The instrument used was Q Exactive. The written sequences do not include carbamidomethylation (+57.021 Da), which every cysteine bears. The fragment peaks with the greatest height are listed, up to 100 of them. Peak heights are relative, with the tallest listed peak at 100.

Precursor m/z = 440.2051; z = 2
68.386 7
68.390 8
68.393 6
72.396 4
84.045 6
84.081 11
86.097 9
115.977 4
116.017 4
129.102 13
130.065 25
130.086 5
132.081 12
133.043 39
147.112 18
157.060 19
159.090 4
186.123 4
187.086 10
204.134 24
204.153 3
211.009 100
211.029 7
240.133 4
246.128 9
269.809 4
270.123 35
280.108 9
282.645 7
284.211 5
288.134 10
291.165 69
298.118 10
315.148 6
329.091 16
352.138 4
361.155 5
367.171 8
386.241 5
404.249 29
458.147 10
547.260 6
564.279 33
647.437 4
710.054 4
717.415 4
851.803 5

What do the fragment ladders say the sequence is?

For precursor m/z 440.2051 and charge 2+: neutral mass 878.396 Da.

y ions in order from the C-terminus, measured from water plus a proton (19.018):
y1 147.112: +128.094 = K
y2 204.134: +57.022 = G
y3 291.165: +87.031 = S
y4 404.249: +113.084 = L/I
y5 564.279: +160.030 = C(+57.02)
Intact peptide (MH+) less the final y ion: 315.12 = possibly E + W

The steps fix <315.12>CLSGK, where a mass stands for residues that they leave open. Leu and Ile weigh the same, so both are written L.

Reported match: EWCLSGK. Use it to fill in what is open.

The gap of 315.12 is EW, calculated 315.122.
The peptide's calculated mass is 878.396 Da.

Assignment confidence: very high, 99%
Assigned peaks:
84.045  E-18 immonium
84.081  K-17 immonium
86.097  L/I immonium
129.102  y1-18
130.086  y1-17
133.043  C(cam) immonium
147.112  y1
159.090  W immonium
186.123  y2-18
204.134  y2
282.645  y5^2+
288.134  a2
291.165  y3
298.118  b2-18
361.155  internal-CLS
367.171  y6-17^2+
386.241  y4-18
404.249  y4
458.147  b3-18
564.279  y5